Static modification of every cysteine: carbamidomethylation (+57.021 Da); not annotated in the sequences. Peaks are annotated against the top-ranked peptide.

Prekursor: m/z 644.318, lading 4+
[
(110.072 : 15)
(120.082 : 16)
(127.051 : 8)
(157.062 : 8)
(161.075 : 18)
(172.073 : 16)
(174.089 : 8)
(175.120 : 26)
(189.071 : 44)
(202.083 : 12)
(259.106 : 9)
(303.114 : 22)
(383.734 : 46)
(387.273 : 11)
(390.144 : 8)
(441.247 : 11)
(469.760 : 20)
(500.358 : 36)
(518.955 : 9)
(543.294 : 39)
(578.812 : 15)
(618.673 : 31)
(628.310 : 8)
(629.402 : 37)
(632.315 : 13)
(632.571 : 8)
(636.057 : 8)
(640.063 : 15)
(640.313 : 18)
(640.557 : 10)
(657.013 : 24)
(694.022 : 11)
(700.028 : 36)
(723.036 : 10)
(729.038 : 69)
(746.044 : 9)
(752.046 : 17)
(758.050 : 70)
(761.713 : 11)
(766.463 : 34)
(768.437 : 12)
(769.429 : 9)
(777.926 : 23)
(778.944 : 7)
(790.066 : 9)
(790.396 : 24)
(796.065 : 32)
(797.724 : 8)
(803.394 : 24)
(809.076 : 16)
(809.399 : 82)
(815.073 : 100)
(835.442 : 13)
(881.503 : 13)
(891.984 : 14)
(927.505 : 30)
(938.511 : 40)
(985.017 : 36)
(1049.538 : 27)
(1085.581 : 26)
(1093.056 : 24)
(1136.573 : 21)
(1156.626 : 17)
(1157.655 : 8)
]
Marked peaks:
110.07: immonium H
120.08: immonium F
161.08: a2
172.07: internal GN
174.09: internal NS-CO
175.12: y1
189.07: b2
202.08: internal NS
259.11: internal GNS
303.11: b3
383.73: y6++
387.27: y3
390.14: b4
441.25: y7++
469.76: y8++
500.36: y4
518.96: y13+++
543.29: y9++
578.81: y10++
618.67: y16+++
629.40: y5
640.06: prec-NH3++++
640.31: prec-NH3++++ 13C
657.01: y17+++
700.03: y18+++
729.04: y19+++
758.05: y20+++
766.46: y6
777.93: y13++
796.07: y21+++
815.07: y22+++
835.44: y14++
891.98: y15++
927.51: y16++
938.51: y8
985.02: y17++
1049.54: y18++
1085.58: y9
1093.06: y19++
1136.57: y20++
1156.63: y10
Peptide call: MGNSSEDALDRELAFGDHELVIR
Probability correct: 99%
PTMs: none; Elemental formula: C108H172N32O39S; Calculated mass: 2573.2180 Da; Share of listed intensity explained: 77%; Backbone bonds with an ion: 19 of 22; Source protein: Sodium/hydrogen exchanger 6 (SLC9A6, Q92581); Position in protein: 653-675; Observed mass: 2573.243 Da

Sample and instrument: Origin (species): Homo sapiens. Fragmentation | HCD.